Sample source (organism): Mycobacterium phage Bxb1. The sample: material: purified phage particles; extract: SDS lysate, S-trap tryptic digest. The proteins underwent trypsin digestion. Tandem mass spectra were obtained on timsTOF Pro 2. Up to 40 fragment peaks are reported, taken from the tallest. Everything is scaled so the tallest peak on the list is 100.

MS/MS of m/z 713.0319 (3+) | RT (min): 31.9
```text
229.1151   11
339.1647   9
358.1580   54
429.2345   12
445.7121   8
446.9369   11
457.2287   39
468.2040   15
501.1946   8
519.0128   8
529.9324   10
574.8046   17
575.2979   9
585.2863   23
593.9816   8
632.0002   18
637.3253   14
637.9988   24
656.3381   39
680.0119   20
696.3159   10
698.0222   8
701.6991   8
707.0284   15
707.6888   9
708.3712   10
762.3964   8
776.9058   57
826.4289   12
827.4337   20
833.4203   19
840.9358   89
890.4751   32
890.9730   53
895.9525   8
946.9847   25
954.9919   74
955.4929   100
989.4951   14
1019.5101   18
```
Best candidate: VEEVQQIYIDGRPTGGTFK
Reliability: highly likely, 90%
Chemical formula: C95H149N25O31 | Matched intensity: 74% | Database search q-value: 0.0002 | Protein: Minor tail protein (23, Q9B098) | Position in protein: 268-286 | Organism: Mycobacterium phage | Measured neutral mass: 2136.074 Da | Order not shown by the fragments: Q6-I7, I9-K19
Fragment ions: 574.8046 is y11++, 656.3381 is y12++, 776.9058 is y14++, 840.9358 is y15++, 890.4751 is y16++, 593.9816 is y16+++, 954.9919 is y17++, 1019.5101 is y18++, 680.0119 is y18+++, 229.1151 is b2, 358.1580 is b3, 457.2287 is b4, 585.2863 is b5, 826.4289 is b7, 989.4951 is b8, 696.3159 is b6-NH3, 429.2345 is a4, 707.0284 is p-H2O+++, 890.9730 is y16++ 13C, 955.4929 is y17++ 13C